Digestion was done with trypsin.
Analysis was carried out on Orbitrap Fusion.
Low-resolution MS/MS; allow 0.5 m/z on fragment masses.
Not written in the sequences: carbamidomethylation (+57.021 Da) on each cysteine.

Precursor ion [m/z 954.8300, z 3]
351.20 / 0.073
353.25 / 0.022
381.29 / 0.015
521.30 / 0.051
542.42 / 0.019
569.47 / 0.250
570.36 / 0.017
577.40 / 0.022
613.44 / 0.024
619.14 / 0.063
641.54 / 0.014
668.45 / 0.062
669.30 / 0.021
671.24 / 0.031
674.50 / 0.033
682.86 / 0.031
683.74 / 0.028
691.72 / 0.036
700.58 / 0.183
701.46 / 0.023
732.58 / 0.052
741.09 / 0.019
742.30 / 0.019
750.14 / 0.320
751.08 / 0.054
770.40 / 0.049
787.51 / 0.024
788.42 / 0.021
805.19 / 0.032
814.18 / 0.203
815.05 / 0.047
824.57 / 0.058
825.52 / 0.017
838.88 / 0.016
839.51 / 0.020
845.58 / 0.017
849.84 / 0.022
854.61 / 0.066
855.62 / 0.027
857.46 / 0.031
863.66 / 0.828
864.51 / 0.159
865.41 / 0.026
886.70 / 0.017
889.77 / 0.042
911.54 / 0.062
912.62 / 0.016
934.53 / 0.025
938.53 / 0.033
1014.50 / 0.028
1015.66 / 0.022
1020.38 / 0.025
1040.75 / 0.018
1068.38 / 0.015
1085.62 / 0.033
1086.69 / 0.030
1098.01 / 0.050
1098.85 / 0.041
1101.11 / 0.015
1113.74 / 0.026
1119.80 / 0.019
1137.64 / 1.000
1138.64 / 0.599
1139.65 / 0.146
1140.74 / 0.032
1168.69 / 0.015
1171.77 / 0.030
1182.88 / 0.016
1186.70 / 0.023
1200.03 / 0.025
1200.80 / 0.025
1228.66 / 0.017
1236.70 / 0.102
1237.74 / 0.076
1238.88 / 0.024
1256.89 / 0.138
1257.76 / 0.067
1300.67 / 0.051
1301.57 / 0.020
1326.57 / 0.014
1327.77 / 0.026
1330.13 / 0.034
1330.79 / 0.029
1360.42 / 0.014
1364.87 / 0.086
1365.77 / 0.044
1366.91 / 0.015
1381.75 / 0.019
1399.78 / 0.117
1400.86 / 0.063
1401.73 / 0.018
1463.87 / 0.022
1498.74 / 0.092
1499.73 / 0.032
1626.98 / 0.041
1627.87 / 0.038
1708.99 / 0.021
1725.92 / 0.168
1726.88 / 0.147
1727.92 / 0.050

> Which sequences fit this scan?
ELGVTLDEVETNVVQVPESGVFGIFGK
Estimated probability: 0.99

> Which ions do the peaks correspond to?
  351.20 y_3
  521.30 y_5
  569.47 y_11^2+
  613.44 b_6
  668.45 y_6
  669.30 y_6 isotope
  682.86 y_13^2+
  700.58 b_13^2+
  732.58 y_14^2+
  750.14 b_14^2+
  814.18 b_15^2+
  824.57 y_8
  825.52 y_8 isotope
  857.46 b_8
  863.66 b_16^2+
  911.54 y_9
  912.62 y_9 isotope
  938.53 b_9-H2O
  1085.62 b_10
  1137.64 y_11
  1138.64 y_11 isotope
  1171.77 b_22^2+
  1186.70 b_11
  1236.70 y_12
  1237.74 y_12 isotope
  1256.89 b_24^2+
  1300.67 b_12
  1301.57 b_12 isotope
  1364.87 y_13
  1365.77 y_13 isotope
  1399.78 b_13
  1400.86 b_13 isotope
  1463.87 y_14
  1498.74 b_14
  1499.73 b_14 isotope
  1626.98 b_15
  1627.87 b_15 isotope
  1725.92 b_16
  1726.88 b_16 isotope

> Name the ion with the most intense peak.
m/z 1137.64 is identified as y_11, representing the last 11 residues (PESGVFGIFGK), charge 1+.

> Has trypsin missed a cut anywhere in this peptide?
None.